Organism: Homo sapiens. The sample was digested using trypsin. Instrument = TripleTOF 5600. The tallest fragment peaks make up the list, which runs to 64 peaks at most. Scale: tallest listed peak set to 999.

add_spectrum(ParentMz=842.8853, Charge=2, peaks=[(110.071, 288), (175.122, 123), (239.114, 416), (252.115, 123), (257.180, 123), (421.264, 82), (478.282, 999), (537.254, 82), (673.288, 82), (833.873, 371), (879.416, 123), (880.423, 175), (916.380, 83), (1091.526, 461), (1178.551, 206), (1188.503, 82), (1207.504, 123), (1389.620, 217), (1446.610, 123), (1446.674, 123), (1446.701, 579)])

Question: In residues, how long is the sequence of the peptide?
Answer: 16 residues in total.

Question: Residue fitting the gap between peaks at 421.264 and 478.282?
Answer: The match is glycine (G): gap 57.018, residue mass 57.021.

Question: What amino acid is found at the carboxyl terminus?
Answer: R (arginine).

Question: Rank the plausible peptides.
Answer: HTGPNSPDTANDGFVR, high

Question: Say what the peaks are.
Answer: 110.07 [imm(H)], 175.12 [y1], 239.11 [b2], 421.26 [y3], 478.28 [y4], 537.25 [y10-H2O++], 833.87 [precursor-H2O++], 879.42 [y8], 1091.53 [y10], 1178.55 [y11], 1207.50 [b12], 1389.62 [y13], 1446.67 [y14]

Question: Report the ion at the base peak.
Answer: Peak at m/z 478.282, assigned y4: the last 4 residues (GFVR), charge 1+.